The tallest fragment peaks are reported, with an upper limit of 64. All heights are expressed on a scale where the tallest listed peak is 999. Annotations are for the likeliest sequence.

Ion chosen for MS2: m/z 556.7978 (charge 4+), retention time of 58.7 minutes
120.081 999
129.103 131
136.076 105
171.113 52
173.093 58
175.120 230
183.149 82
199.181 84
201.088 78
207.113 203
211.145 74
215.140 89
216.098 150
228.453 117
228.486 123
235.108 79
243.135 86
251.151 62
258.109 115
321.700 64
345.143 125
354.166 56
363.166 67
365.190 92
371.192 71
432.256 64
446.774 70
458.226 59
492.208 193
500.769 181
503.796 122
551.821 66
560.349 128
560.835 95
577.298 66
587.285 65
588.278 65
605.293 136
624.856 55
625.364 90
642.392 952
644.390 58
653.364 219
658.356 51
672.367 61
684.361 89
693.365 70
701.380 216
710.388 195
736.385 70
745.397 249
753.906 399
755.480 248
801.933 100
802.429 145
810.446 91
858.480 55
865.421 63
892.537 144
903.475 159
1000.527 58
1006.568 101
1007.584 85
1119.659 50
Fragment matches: imm F = 120.081; y1+ = 175.120; internal-LP-CO = 183.149; a2+ = 207.113; internal-LP = 211.145; internal-EL-CO = 215.140; internal-SQ = 216.098; b2+ = 235.108; internal-EL = 243.135; internal-HL = 251.151; internal-QE = 258.109; y5++ = 321.700; internal-SQE = 345.143; b3+ = 363.166; internal-LNH = 365.190; internal-QEL = 371.192; y3+ = 432.256; y7++ = 446.774; internal-SQEL = 458.226; b4+ = 492.208; y8++ = 503.796; y9-NH3++ = 551.821; a5+ = 577.298; b5-H2O+ = 587.285; b5+ = 605.293; y10++ = 624.856; y5-NH3+ = 625.364; y5+ = 642.392; y11++ = 653.364; y12-H2O++ = 701.380; y12++ = 710.388; y13-NH3++ = 745.397; y13++ = 753.906; y6+ = 755.480; y14-NH3++ = 801.933; y14-NH3++ 13C = 802.429; y14++ = 810.446; y15-NH3++ = 858.480; y7+ = 892.537; y8+ = 1006.568; y9+ = 1119.659
Putative peptide: FSQELLSNGELNHLPLKER
Posterior probability: 99%
Modified residues: none
Formula: C98H158N28O31
Error: -1.2 ppm
Intensity explained: 77%
Bond coverage: 15 of 18
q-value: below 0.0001
Organism: Homo sapiens
Measured neutral mass: 2223.162 Da
Residues the ladder does not order: F1-S2, P15-L16, K17-E18

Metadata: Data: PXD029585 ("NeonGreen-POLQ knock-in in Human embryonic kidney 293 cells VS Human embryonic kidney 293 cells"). Species sampled: Homo sapiens. Enzyme used for proteolysis: trypsin. Instrument used: Orbitrap Exploris 480. Fragmentation used: HCD.